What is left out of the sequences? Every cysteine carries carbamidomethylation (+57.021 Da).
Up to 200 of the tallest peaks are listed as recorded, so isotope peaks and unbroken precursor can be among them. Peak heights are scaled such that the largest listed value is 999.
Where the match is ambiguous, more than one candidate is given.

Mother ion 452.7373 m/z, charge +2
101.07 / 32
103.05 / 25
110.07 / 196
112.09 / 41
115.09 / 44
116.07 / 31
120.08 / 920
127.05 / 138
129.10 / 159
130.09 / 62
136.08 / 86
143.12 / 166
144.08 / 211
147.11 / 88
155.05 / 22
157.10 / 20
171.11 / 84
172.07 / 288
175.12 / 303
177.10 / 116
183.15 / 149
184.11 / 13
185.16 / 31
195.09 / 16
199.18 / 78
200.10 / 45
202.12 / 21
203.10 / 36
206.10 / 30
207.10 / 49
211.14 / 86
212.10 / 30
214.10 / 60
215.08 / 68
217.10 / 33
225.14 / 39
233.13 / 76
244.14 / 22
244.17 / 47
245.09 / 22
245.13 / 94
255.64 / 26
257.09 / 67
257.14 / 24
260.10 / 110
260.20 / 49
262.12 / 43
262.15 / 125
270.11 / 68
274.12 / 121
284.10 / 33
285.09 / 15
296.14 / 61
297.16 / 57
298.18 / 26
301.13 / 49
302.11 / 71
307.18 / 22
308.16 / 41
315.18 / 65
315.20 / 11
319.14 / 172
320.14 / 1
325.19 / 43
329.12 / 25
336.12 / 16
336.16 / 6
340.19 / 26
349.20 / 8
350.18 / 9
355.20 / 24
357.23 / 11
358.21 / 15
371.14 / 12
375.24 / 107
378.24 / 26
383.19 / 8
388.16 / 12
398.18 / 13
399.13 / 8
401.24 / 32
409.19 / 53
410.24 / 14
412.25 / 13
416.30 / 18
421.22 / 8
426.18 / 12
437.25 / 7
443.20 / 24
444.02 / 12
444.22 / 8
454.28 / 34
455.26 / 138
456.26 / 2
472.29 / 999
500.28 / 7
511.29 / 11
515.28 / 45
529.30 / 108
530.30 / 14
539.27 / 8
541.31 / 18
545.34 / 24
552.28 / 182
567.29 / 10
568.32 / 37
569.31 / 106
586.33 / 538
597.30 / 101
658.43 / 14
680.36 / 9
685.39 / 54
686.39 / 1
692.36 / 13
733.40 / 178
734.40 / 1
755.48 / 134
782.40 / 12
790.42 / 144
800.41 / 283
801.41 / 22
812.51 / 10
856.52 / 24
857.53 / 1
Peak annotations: 175.12 [y(1)], 262.15 [y(2)], 375.24 [y(3)], 472.29 [y(4)], 586.33 [y(5)], 733.40 [y(6)], 790.42 [y(7)], 172.07 [b(2)], 319.14 [b(3)], 244.14 [y(2)-H2O], 245.13 [y(2)-NH3], 357.23 [y(3)-H2O], 358.21 [y(3)-NH3], 454.28 [y(4)-H2O], 455.26 [y(4)-NH3], 568.32 [y(5)-H2O], 569.31 [y(5)-NH3], 155.05 [b(2)-NH3], 301.13 [b(3)-H2O], 302.11 [b(3)-NH3], 144.08 [a(2)], 183.15 [internal-PL-CO], 184.11 [internal-NP-CO], 211.14 [internal-PL], 212.10 [internal-NP], 262.12 [internal-FN], 298.18 [internal-PLS], 325.19 [internal-NPL], 112.09 [imm R-NH3], 120.08 [imm F], 320.14 [b(3) iso1], 456.26 [y(4)-NH3 iso1]
Top hit: NGFNPLSR
How sure: very strong, 99%
Mods: none | Molecular formula: C39H61N13O12 | Precursor error: +4.2 ppm | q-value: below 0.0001 | Precursor neutral mass: 903.460 Da | Order taken from the database: none
Probable second peptide in the scan: AVAAGMTPLELKR (3+), giving 171.11 [b(2)], 416.30 [y(3)], 545.34 [y(4)], 658.43 [y(5)], 755.48 [y(6)], 856.52 [y(7)]

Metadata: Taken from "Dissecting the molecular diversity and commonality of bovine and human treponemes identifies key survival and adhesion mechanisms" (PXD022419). Conditions of this sample: material: cell pellet. The proteins underwent trypsin digestion. The instrument in this experiment was Q Exactive.